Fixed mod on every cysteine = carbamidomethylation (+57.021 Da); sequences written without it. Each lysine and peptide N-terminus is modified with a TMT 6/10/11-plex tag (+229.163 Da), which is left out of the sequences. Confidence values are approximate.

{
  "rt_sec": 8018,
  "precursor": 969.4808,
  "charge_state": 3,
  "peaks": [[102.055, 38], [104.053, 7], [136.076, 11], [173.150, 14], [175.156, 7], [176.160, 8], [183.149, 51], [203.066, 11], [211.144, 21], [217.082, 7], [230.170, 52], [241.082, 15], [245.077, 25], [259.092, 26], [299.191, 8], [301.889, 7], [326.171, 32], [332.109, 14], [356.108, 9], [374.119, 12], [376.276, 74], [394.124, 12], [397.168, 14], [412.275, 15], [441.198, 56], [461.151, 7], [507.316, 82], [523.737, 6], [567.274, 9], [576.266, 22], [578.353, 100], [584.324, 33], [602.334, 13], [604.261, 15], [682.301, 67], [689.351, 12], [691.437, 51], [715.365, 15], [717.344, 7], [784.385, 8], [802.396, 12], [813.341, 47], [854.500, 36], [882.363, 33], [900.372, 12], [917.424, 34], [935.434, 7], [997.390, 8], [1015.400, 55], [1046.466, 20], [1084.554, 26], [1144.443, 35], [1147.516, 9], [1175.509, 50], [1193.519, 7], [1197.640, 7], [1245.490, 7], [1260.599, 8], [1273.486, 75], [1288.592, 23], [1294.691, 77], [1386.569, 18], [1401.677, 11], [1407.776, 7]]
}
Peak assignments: [(376.276, "y1"), (507.316, "y2"), (578.353, "y3"), (691.437, "y4"), (854.500, "y5"), (1084.554, "y7"), (1197.640, "y8"), (1294.691, "y9"), (1407.776, "y10"), (397.168, "b1"), (567.274, "b3"), (682.301, "b4"), (813.341, "b5"), (900.372, "b6"), (1015.400, "b7"), (1144.443, "b8"), (1273.486, "b9"), (1386.569, "b10"), (412.275, "b2-H3PO4"), (584.324, "b4-H3PO4"), (715.365, "b5-H3PO4"), (802.396, "b6-H3PO4"), (882.363, "b6-H2O"), (917.424, "b7-H3PO4"), (997.390, "b7-H2O"), (1046.466, "b8-H3PO4"), (1175.509, "b9-H3PO4"), (1288.592, "b10-H3PO4"), (1401.677, "b11-H3PO4"), (1245.490, "a9"), (183.149, "int(LP-CO)"), (203.066, "int(SD)"), (211.144, "int(LP)"), (217.082, "int(DE-CO)"), (241.082, "int(EE-H2O)"), (245.077, "int(DE)"), (259.092, "int(EE)"), (326.171, "int(PID)"), (332.109, "int(SDE)"), (356.108, "int(DEE-H2O)"), (374.119, "int(DEE)"), (394.124, "int(DDY)"), (441.198, "int(PIDD)"), (461.151, "int(SDEE)"), (604.261, "int(PIDDY)"), (717.344, "int(PIDDYL)"), (102.055, "imm. E"), (104.053, "imm. M"), (136.076, "imm. Y"), (230.170, "whole tag")]
Proposed sequence: S(+79.97)LGDMSDEELLLPIDDYLAMK
Confidence: confident, 98%
Mods: phosphorylation on S1; Calculated mass: 2905.4148 Da; Bonds covered: 18 of 20; Order not shown by the fragments: L2-G3

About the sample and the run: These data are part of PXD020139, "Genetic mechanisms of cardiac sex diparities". This sample is of Mus musculus origin. The sample: material: heart; mixed conditions: sexes and strains or genotypes in one TMT set; fraction: 3. The digestion used trypsin. The peptide ions were fragmented by HCD; the mass spectrometer was Q Exactive HF.